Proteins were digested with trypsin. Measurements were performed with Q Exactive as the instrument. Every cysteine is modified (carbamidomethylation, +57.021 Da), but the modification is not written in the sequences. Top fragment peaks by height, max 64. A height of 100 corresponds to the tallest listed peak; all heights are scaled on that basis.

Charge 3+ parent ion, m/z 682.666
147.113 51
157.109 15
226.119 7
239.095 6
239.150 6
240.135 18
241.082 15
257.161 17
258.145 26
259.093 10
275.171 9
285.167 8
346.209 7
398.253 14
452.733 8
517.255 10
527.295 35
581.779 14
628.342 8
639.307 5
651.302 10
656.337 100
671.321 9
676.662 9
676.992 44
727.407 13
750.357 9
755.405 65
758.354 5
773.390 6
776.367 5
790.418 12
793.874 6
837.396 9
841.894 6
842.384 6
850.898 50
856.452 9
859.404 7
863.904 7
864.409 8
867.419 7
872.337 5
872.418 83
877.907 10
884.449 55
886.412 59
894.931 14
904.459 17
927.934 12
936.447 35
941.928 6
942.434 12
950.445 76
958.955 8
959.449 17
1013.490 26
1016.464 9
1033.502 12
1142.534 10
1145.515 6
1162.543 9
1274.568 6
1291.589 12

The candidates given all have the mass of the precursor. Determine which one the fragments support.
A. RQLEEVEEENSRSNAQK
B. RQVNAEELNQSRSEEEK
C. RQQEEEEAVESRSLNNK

Candidate A: RQLEEVEEENSRSNAQK.

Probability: 99%
Assigned peaks: 147.113 = y1 | 241.082 = int. EE-H2O | 257.161 = y2-H2O | 258.145 = y2-NH3 | 259.093 = int. EE | 275.171 = y2 | 285.167 = b2 | 346.209 = y3 | 398.253 = b3 | 452.733 = y8^2 | 517.255 = y9^2 | 527.295 = b4 | 581.779 = y10^2 | 628.342 = a5 | 639.307 = b5-NH3 | 656.337 = b5 | 676.662 = prec-H2O^3 | 676.992 = prec-NH3^3 | 727.407 = a6 | 750.357 = b12^2 | 755.405 = b6 | 773.390 = y7-NH3 | 790.418 = y7 | 793.874 = b13^2 | 841.894 = b14-H2O^2 | 842.384 = b14-NH3^2 | 850.898 = b14^2 | 856.452 = a7 | 867.419 = b7-NH3 | 872.418 = y15-H2O^2 | 877.907 = b15-NH3^2 | 884.449 = b7 | 886.412 = b15^2 | 904.459 = y8 | 936.447 = y16-H2O^2 | 941.928 = b16-NH3^2 | 942.434 = b16-NH3^2 13C | 950.445 = b16^2 | 1013.490 = b8 | 1033.502 = y9 | 1142.534 = b9 | 1145.515 = y10-NH3 | 1162.543 = y10 | 1274.568 = y11-NH3 | 1291.589 = y11